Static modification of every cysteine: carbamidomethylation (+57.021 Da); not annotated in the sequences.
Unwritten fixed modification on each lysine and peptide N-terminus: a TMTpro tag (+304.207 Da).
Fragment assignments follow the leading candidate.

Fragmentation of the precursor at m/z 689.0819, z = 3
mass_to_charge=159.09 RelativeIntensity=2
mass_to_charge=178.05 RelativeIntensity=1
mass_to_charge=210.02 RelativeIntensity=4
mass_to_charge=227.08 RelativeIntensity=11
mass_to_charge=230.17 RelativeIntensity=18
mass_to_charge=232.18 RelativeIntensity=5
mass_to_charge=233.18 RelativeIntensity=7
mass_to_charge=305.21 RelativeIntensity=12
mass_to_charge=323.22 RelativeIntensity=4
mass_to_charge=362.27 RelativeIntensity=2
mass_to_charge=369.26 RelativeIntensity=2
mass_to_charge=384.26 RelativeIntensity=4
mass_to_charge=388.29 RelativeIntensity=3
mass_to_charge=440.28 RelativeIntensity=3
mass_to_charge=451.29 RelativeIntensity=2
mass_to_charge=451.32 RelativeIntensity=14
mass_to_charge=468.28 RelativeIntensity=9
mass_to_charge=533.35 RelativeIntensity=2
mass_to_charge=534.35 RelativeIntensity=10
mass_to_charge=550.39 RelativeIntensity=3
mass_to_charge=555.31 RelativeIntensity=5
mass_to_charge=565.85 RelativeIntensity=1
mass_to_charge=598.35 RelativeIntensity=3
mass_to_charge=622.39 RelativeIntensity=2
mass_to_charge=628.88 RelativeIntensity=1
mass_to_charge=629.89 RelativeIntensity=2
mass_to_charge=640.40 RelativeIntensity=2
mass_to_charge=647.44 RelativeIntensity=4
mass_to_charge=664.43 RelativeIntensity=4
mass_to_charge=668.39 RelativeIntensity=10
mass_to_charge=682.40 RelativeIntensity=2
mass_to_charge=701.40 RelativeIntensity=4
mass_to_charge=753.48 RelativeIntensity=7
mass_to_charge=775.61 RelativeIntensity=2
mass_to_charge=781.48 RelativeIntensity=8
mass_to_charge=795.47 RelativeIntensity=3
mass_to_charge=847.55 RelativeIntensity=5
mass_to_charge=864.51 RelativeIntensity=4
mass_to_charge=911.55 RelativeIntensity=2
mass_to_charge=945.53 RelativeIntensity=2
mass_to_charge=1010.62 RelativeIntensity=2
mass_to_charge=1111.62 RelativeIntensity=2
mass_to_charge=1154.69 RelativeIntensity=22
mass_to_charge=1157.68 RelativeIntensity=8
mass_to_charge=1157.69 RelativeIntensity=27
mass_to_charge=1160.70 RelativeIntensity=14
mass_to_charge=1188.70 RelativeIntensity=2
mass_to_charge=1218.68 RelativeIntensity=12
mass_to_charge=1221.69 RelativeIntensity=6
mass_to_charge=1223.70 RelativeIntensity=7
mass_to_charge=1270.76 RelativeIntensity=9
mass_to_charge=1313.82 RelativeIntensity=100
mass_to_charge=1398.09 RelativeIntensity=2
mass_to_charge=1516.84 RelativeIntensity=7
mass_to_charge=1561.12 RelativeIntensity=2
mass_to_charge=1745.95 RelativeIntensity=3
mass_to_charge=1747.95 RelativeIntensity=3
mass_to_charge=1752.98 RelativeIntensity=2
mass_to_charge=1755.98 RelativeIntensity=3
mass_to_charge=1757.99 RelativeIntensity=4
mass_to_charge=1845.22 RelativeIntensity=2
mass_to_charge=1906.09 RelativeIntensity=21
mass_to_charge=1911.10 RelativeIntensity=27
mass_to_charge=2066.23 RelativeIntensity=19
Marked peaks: y1 at 451.32; intact tag at 305.21; b5 at 1270.76; b4 at 1157.68; b6^2 at 701.40; y3 at 664.43; y4 at 795.47; y2 at 550.39; b1^2 at 369.26; b3-18 at 1010.62
Matches:
* KYQELMNVK (strong, 90%)
Modified residues: only the fixed ones
Chemical formula: C75[13C]21H160N16[15N]6O24S
Precursor mass error: +0.8 ppm
Cleavages seen: 6 of 8
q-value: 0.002
Order not fixed by the main ion series: Y2-E4

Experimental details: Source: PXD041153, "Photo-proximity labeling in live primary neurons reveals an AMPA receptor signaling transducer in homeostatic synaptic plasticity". Species: Rattus norvegicus. The sample: material: primary neurons. The enzyme used for digestion was trypsin. Measured on Orbitrap Exploris 480. Multiply charged fragments may be listed at their singly charged m/z, since the data were charge-deconvoluted.